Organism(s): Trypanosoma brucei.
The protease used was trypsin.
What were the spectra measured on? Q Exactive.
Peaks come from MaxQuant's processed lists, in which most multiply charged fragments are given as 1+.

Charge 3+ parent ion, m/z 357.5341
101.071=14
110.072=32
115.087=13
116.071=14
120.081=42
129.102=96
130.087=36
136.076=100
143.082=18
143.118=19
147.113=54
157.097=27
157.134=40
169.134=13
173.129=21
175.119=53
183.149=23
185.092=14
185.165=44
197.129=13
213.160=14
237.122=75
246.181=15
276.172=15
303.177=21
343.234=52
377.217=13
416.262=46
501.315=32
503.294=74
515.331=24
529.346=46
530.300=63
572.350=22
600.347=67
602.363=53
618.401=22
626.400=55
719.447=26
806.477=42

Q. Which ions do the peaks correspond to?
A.
immonium F 120.081
y1-18 129.102
y1-17 130.087
immonium Y 136.076
y1 147.113
a2 237.122
y2 246.181
y3 343.234
int. TFK 377.217
y5 618.401
y6 719.447
y7 806.477

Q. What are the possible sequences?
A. TYSTFKPVK
Certainty: 0.99

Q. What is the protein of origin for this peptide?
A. Uncharacterized protein (Tb08.28A12.300, Q57WK2), residues 201 to 209.

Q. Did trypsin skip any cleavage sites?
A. None present.